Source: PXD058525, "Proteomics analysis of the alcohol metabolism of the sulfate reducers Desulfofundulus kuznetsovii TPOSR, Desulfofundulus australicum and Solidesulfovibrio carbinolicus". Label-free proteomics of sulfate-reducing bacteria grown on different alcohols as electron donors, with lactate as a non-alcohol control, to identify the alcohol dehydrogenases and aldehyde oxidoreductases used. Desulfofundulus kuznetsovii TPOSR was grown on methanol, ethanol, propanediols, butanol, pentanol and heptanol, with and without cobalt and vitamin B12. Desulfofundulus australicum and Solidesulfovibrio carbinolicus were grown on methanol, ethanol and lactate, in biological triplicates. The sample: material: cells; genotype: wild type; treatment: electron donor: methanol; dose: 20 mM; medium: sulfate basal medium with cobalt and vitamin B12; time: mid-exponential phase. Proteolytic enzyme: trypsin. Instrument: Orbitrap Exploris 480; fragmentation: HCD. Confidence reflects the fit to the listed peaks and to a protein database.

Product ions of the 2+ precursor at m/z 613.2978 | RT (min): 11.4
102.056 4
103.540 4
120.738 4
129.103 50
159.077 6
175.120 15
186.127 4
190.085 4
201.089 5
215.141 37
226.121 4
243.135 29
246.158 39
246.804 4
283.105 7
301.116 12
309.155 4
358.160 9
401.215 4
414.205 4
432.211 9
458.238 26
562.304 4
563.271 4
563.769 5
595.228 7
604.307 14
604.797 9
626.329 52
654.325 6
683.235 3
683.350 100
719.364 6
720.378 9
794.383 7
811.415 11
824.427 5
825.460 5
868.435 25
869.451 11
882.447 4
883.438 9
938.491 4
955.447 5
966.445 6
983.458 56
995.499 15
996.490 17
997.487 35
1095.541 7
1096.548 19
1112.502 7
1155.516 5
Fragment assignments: 175.120 -> y1 +R; 246.158 -> y2 +A; 458.238 -> y4 +PD; 626.329 -> y6 +PA; 683.350 -> y7 +G; 811.415 -> y8 +Q; 868.435 -> y9 +G; 983.458 -> y10 +D; 1112.502 -> y11 +E; 243.135 -> b2 +LE; 358.160 -> b3 +D; 794.383 -> y8-NH3; 215.141 -> a2; 226.121 -> GPA internal; 301.116 -> DGQ internal; 102.056 -> imm(E)
Match: LEDGQGPAPDAR, near certain, 99%
Precursor mass error: +6.2 ppm; Explained intensity: 57%; Backbone bonds with an ion: 9 of 11; Precursor neutral mass: 1224.581 Da; Residues whose order the peaks leave open: P7-A8, P9-D10